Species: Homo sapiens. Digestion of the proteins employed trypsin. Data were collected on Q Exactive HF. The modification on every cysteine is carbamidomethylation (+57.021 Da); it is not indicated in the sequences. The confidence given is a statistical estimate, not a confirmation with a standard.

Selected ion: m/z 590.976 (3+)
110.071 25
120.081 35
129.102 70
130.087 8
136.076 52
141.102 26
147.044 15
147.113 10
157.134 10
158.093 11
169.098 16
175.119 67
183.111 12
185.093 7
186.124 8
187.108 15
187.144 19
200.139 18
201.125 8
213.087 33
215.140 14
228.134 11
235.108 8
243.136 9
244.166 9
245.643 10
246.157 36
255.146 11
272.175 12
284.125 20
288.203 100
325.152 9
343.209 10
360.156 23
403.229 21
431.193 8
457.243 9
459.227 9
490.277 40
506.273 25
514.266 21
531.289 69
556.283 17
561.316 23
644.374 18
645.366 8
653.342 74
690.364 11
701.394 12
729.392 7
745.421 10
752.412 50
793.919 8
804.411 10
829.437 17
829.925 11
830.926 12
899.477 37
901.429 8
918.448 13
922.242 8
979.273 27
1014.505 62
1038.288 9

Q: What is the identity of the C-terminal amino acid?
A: R (arginine).

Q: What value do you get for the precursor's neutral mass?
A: The value is 1769.906 Da, the product of (m/z − 1.00728) and 3.

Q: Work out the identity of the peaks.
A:
ion	m/z
y1 +R	175.119
y2 +A	246.157
y4 +PF	490.277
y4^2	245.643
y5 +A	561.316
y6 +E	690.364
y7 +N	804.411
y8 +N	918.448
b2 +QV	228.134
y1-NH3	158.093
y8-NH3	901.429
b3-NH3	325.152
a2	200.139
immonium F	120.081

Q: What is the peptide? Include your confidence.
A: QVNLEIGVNNEAPFAR [almost certain, 99%]